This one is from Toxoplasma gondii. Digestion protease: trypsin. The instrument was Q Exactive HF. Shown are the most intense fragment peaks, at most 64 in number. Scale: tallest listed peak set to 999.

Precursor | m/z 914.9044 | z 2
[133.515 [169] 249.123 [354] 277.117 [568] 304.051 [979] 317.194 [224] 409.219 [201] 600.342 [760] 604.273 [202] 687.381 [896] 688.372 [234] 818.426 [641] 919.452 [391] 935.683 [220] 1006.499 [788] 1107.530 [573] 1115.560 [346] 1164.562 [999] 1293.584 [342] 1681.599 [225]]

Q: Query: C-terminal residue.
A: R (arginine).

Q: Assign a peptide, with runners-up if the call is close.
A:
1) FESGDEGTSTMSPSVAAR: 0.99

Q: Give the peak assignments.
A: 317.19 (y3), 600.34 (y6), 687.38 (y7), 818.43 (y8), 919.45 (y9), 1006.50 (y10), 1107.53 (y11), 1164.56 (y12), 277.12 (b2), 249.12 (a2)

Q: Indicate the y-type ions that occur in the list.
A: y3, y6, y7, y8, y9, y10, y11 and y12.

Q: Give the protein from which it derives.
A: Toxofilin (TGME49_214080, S8G4J8), residues 51 to 68.